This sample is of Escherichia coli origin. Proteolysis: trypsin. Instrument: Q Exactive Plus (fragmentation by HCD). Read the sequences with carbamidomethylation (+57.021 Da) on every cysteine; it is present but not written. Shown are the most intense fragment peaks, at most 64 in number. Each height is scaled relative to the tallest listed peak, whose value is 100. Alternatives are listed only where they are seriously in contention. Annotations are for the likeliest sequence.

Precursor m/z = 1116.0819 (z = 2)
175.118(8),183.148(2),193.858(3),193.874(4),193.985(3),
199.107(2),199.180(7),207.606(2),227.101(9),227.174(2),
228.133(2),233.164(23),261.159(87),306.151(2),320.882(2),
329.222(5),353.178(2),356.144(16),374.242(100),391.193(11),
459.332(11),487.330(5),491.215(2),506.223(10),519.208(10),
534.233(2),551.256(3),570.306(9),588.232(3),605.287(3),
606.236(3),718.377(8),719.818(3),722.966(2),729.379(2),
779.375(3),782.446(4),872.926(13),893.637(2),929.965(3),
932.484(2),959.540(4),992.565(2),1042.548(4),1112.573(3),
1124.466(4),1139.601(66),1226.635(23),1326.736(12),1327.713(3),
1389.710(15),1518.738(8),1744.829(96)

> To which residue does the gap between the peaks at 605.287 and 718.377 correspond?
With a residue mass of 113.084, leucine or isoleucine (L/I) matches the gap of 113.090.

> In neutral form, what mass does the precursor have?
2230.149 Da [(m/z − 1.00728) × 2].

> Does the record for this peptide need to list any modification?
No, there is none to report.

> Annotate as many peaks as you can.
y1 +R 175.118, y3 +TD 391.193, y4 +D 506.223, y5 +V 605.287, y6 +L 718.377, y9 +PQV 1042.548, y10 +P 1139.601, y10++ 570.306, y11 +S 1226.635, y12 +Y 1389.710, y13 +E 1518.738, y15 +PE 1744.829, y15++ 872.926, b2 +LF 261.159, b3 +L 374.242, b4 +I 487.330, a2 233.164, a4 459.332, internal PE-CO 199.107, internal LI-CO 199.180, internal PE 227.101, internal LI 227.174, internal QV 228.133, internal PEE 356.144, internal PEEY 519.208, internal PEEYS 606.236

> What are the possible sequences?
1) LFLIPEEYSPPQVLVDTDR | 99%

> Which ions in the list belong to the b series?
b2, b3 and b4.

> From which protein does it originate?
Glucans biosynthesis glucosyltransferase H (mdoH, P62518), residues 715 to 733.

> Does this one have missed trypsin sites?
None were missed.

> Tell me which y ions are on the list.
y1, y3, y4, y5, y6, y9, y10, y11, y12, y13 and y15.